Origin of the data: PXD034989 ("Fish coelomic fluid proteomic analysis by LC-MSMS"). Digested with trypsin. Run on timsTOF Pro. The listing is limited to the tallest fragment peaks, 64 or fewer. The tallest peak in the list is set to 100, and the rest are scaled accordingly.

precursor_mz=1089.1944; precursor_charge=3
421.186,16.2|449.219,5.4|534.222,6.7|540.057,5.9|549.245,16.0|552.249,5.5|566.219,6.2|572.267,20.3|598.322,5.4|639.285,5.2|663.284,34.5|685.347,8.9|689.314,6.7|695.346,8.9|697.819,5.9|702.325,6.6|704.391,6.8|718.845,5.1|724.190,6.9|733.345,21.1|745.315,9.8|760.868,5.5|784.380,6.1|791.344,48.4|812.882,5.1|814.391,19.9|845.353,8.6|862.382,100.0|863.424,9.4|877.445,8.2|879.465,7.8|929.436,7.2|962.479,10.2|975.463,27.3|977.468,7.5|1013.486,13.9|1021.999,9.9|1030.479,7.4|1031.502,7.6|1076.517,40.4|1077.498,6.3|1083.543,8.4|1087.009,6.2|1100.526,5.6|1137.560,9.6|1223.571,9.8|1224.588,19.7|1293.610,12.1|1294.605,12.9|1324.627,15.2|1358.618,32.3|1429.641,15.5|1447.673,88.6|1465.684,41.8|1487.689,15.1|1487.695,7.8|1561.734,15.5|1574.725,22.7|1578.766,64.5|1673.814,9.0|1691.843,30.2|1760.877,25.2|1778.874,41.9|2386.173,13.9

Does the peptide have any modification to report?
No, nothing to report.

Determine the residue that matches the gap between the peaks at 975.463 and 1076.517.
Measured gap 101.054 versus residue mass 101.048: a match to threonine (T).

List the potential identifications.
AAVSDQLENTYTTALLSYTFTLAQNQDMR (99%)

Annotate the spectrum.
mz,ion
421.186,y3
549.245,y4
663.284,y5
791.344,y6
862.382,y7
975.463,y8
1076.517,y9
1223.571,y10
1324.627,y11
1487.695,y12
1574.725,y13
572.267,b6
685.347,b7
814.391,b8
1293.610,b12
1465.684,b14
1578.766,b15
1691.843,b16
1778.874,b17
845.353,y7-NH3
1447.673,b14-H2O
1561.734,b15-NH3
1673.814,b16-H2O
1760.877,b17-H2O
2386.173,b22-H2O
1294.605,b12 isotope

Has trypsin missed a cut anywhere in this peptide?
Zero missed sites.